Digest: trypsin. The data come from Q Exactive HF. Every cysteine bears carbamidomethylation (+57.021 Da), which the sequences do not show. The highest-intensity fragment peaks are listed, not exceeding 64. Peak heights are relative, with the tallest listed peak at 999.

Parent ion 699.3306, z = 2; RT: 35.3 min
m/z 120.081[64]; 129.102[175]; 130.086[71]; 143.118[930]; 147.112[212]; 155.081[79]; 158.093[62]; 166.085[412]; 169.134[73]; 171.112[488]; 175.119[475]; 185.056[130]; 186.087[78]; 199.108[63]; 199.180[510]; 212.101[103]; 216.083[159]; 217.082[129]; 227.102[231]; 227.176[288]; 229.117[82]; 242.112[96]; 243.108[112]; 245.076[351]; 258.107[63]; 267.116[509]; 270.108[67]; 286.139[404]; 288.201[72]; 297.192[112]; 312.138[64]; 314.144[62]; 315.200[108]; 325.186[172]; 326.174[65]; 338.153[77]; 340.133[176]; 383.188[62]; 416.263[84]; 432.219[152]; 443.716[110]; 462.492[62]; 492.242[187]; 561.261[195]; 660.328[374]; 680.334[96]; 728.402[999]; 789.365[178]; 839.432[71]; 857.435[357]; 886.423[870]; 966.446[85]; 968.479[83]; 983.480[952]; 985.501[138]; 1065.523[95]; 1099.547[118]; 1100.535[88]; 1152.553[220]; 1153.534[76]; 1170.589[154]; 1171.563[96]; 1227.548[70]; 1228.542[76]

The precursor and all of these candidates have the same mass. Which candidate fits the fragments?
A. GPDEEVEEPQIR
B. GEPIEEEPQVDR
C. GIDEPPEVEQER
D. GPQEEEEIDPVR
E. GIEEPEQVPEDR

C
Counting the matched b and y ions gives 5 for A, 1 for B, 13 for C, 4 for D and 3 for E.

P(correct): 99%
Peaks accounted for: 983.480 is y8, 143.118 is a2, 886.423 is y7, 171.112 is b2, 175.119 is y1, 286.139 is b3, 660.328 is y5, 245.076 is internal-DE, 227.102 is internal-EP, 561.261 is y4, 492.242 is y8^2+, 789.365 is y6, 432.219 is y3, 217.082 is internal-DE-28, 443.716 is y7^2+, 966.446 is b9, 229.117 is internal-ID, 1228.542 is y10 M+1, 1227.548 is y10, 258.107 is internal-EQ, 199.108 is internal-EP-28, 158.093 is y1-17
Probably co-isolated: LLANQEPNTQIR, charge 2, m/z 698.88; its peaks: 227.176 is b2, 288.201 is y2, 416.263 is y3, 728.402 is y6, 985.501 is y8, 1099.547 is y9, 1170.589 is y10